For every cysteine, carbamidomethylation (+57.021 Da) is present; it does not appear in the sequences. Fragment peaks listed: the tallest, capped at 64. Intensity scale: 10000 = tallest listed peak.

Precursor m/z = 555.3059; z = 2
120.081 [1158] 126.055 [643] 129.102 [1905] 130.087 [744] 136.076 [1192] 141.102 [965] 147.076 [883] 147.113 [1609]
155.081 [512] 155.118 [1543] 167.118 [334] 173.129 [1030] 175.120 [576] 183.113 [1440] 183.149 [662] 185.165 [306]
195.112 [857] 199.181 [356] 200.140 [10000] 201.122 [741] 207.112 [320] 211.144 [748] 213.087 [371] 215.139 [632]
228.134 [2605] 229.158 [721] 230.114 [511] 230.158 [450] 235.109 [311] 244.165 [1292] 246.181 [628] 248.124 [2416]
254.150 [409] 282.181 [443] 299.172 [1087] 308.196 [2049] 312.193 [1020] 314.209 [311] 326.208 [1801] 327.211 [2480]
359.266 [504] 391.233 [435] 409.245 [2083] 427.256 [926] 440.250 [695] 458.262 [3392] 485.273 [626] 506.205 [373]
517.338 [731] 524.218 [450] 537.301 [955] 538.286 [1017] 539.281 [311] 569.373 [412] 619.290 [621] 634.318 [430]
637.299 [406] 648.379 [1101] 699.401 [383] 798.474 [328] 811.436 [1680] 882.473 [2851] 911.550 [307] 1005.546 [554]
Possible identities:
  NIAYMGTLVK, 99%
Formula: C50H84N12O14S; Error: +2.0 ppm; Backbone bonds with an ion: 7 of 9; Observed mass: 1108.597 Da
Fragment ions: 129.102: y1-H2O; 130.087: y1-NH3; 136.076: Imm-Y; 147.113: y1; 200.140: a2; 228.134: b2; 229.158: y2-NH3; 246.181: y2; 299.172: b3; 314.209: internal-TLV; 359.266: y3; 517.338: y5; 648.379: y6; 811.436: y7; 882.473: y8

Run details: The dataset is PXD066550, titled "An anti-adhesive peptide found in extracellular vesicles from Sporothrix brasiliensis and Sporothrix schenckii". Organism of origin: Sporothrix sp. Peptides were generated by digestion with trypsin. Fragmentation: HCD; instrument: Orbitrap Exploris 480.